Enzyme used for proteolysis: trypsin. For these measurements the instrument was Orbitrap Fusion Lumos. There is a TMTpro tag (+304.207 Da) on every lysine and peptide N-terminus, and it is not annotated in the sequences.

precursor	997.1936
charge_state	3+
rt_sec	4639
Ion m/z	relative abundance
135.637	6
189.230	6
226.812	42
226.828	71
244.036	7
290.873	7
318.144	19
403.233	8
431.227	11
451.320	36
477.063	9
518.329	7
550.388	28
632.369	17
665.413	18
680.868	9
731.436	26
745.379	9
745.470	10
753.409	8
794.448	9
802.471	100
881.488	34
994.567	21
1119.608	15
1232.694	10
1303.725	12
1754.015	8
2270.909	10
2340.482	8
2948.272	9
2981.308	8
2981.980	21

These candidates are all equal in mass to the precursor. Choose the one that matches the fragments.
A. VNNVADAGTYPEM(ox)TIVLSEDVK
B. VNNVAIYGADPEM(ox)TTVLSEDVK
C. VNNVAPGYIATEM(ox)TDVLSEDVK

(C)
Matched fragment ions of the b and y series: 10 for A, 10 for B and 13 for C.

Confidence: confident, 99%
Fragment annotation: 451.320 (y1) | 550.388 (y2) | 665.413 (y3) | 794.448 (y4) | 881.488 (y5) | 994.567 (y6) | 518.329 (b2) | 632.369 (b3) | 731.436 (b4) | 802.471 (b5) | 1119.608 (b8) | 1232.694 (b9) | 1303.725 (b10) | 318.144 (internal-PGY) | 431.227 (internal-PGYI)